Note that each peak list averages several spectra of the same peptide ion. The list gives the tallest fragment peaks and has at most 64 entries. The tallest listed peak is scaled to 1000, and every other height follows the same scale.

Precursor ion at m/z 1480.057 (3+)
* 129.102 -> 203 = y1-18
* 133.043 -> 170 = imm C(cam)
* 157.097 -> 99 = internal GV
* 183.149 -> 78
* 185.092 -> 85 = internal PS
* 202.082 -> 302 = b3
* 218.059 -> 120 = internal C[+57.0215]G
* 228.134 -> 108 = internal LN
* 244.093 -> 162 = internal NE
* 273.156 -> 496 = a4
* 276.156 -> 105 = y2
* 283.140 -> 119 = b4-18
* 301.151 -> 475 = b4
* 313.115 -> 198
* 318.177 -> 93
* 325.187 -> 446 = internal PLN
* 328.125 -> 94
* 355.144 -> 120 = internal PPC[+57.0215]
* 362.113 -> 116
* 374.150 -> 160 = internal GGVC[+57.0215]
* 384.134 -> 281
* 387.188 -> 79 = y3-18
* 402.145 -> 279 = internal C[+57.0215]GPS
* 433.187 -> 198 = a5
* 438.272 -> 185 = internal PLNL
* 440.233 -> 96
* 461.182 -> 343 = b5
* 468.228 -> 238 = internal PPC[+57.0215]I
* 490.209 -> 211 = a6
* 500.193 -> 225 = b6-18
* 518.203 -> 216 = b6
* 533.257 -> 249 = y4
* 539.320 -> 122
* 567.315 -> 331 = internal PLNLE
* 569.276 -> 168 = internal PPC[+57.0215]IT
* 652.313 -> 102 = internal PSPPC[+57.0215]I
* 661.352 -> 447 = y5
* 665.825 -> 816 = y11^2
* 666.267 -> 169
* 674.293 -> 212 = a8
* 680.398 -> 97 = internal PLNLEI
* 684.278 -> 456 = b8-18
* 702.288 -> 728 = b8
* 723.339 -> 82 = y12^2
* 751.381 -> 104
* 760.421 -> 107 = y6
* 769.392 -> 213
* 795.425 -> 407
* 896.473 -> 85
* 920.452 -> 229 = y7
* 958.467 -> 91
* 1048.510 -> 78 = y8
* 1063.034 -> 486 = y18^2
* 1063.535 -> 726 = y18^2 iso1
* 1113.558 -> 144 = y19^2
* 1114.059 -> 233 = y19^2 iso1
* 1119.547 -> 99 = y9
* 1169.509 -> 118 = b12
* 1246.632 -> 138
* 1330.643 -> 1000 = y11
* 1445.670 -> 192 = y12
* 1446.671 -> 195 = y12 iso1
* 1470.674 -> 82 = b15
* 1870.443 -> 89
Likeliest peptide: SGGVC[+57.0215]GPSPPC[+57.0215]ITTVSVNESLLTPLNLEIDPNAQC[+57.0215]VKQEEK (high, 90%)
PTMs: carbamidomethylation on C5, carbamidomethylation on C11 and carbamidomethylation on C35; Chemical formula: C187H309N51O67S3; Calculated mass: 4437.1502 Da; Order not shown by the fragments: S1-G3, P7-S8, P9-I12, T13-V15, S16-L22, P24-I29, P31-N32, Q38-E39, E40-K41

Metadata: Biological source: Homo sapiens. Tandem mass spectra were obtained by HCD.